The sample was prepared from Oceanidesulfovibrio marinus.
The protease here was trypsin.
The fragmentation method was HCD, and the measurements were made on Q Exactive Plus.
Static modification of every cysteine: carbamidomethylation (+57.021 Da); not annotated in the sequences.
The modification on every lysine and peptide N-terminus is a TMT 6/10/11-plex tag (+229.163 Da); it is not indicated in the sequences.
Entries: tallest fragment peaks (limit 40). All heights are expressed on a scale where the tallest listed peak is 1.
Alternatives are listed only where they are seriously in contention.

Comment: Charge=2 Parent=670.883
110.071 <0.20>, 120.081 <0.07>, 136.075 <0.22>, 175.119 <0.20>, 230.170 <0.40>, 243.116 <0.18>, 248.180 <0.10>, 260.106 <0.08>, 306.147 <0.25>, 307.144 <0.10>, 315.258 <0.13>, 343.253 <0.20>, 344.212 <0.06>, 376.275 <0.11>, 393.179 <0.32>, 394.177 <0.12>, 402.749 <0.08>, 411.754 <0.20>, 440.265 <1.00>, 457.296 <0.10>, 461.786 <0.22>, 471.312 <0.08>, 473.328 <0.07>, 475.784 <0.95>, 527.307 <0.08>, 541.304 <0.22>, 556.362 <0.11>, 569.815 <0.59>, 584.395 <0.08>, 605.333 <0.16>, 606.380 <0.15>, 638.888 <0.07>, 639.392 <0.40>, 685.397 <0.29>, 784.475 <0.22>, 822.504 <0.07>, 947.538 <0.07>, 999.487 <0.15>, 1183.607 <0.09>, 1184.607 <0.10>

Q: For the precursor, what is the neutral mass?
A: 1339.751 Da, from (m/z − 1.00728) × 2.

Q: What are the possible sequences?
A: IQITHGAMGAL
Confidence: confident

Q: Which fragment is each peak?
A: 110.071 [imm(H)], 230.170 [intact tag], 260.106 [int GAM], 315.258 [a(1)], 343.253 [b(1)], 402.749 [b(5)-H2O²⁺], 411.754 [b(5)²⁺], 440.265 [b(6)²⁺], 471.312 [b(2)], 475.784 [b(7)²⁺], 541.304 [b(8)²⁺], 569.815 [b(9)²⁺], 584.395 [b(3)], 605.333 [b(10)²⁺], 822.504 [b(5)]

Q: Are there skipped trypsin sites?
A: Missed sites: 0.

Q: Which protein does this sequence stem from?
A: Aminotransferase (E8L03_07495, A0ABX6NGE0), residues 71 to 81 (shared; other genes: 1).